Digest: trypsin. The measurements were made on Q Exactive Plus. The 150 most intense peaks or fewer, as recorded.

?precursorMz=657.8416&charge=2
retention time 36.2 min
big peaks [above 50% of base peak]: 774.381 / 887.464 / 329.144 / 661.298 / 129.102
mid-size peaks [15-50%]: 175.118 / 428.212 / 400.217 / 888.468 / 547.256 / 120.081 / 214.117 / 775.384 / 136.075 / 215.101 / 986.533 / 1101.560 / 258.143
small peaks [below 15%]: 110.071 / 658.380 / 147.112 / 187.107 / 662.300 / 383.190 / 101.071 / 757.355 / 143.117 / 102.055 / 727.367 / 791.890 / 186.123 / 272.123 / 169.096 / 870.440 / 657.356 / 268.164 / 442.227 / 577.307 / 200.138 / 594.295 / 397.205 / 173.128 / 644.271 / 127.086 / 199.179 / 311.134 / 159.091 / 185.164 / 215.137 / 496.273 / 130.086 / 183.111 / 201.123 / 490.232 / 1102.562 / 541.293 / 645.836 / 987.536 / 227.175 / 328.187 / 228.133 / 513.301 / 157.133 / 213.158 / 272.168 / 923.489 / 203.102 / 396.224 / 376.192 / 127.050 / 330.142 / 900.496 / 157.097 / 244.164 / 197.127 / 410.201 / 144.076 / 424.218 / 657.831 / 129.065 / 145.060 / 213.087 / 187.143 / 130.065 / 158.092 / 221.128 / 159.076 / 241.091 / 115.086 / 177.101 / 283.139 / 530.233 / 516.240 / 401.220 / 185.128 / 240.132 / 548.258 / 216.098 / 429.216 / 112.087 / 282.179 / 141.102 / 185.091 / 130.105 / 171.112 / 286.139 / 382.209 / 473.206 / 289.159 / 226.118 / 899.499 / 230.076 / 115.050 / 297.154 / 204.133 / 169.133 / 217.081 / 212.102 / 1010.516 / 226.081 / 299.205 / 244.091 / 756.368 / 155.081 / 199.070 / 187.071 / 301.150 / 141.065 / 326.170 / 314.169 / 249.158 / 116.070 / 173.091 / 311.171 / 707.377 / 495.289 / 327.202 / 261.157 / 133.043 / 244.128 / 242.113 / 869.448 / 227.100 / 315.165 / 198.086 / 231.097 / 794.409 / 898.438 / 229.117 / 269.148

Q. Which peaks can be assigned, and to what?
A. y7 at 774.381 | y8 at 887.464 | b4 at 329.144 | y6 at 661.298 | internal GV-CO at 129.102 | y1 at 175.118 | b5 at 428.212 | a5 at 400.217 | y8 M+1 at 888.468 | y5 at 547.256 | b3 at 214.117 | y7 M+1 at 775.384 | internal VD at 215.101 | y9 at 986.533 | y10 at 1101.560 | internal VD-CO at 187.107 | y6 M+1 at 662.300 | y7-NH3 at 757.355 | a3 at 186.123 | internal GVD at 272.123 | y8-NH3 at 870.440 | internal LN-CO at 200.138 | y6-NH3 at 644.271 | internal IL-CO at 199.179 | b4-H2O at 311.134 | internal VI-CO at 185.164 | y4 at 490.232 | y10 M+1 at 1102.562 | b6 at 541.293 | y9 M+1 at 987.536 | internal IL at 227.175 | internal DVI at 328.187 | internal LN at 228.133 | a6 at 513.301 | internal VI at 213.158 | y3 at 376.192 | internal GV at 157.097 | b5-H2O at 410.201 | y1-NH3 at 158.092 | y5-NH3 at 530.233 | a5 M+1 at 401.220 | y5 M+1 at 548.258 | b5 M+1 at 429.216 | imm. R-NH3 at 112.087 | internal GV-CO M+1 at 130.105 | y4-NH3 at 473.206 | y2 at 289.159 | b2 at 115.050 | y7-H2O at 756.368 | a4 at 301.150 | internal VDV at 314.169 | y8-H2O at 869.448

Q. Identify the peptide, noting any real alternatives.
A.
1. GGVDVILNGNSNR (prob. 99%)

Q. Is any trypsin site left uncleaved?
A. No missed sites.

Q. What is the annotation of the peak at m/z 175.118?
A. The ion at m/z 175.118 is y1, corresponding to the last residue (R), charge 1+.